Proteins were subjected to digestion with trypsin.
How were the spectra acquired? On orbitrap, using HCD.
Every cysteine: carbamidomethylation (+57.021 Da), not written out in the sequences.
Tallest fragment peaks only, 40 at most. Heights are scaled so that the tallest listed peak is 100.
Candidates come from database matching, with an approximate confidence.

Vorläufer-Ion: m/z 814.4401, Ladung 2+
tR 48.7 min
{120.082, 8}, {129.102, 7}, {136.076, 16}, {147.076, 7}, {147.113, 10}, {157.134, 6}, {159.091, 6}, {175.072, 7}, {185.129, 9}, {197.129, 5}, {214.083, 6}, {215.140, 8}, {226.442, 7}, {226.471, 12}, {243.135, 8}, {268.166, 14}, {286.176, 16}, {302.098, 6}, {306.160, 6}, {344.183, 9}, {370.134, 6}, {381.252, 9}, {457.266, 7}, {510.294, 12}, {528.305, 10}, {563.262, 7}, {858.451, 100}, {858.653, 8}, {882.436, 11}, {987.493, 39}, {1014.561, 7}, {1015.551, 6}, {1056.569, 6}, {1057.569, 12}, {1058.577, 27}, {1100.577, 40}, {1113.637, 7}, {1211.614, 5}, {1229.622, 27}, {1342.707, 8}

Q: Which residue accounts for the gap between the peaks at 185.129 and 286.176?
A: A gap of 101.047 fits threonine (T), residue mass 101.048.

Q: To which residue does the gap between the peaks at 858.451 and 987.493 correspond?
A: The two peaks differ by 129.042; this matches glutamate (E), residue mass 129.043.

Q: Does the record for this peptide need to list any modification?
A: No, nothing to report.

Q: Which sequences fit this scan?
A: {"ALTLELEPVVAGEMR": 0.99}

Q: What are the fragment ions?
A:
a2	157.134
b2	185.129
PV internal	197.129
LT internal	215.140
LE internal	243.135
b3-H2O	268.166
b3	286.176
y2	306.160
TLE internal	344.183
b4-H2O	381.252
LTLE internal	457.266
b5-H2O	510.294
b5	528.305
y5	563.262
y8	858.451
y9	987.493
y10	1100.577
y11-H2O	1211.614
y11	1229.622
y12	1342.707

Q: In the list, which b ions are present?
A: b2, b3 and b5.

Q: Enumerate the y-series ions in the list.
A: y2, y5, y8, y9, y10, y11 and y12.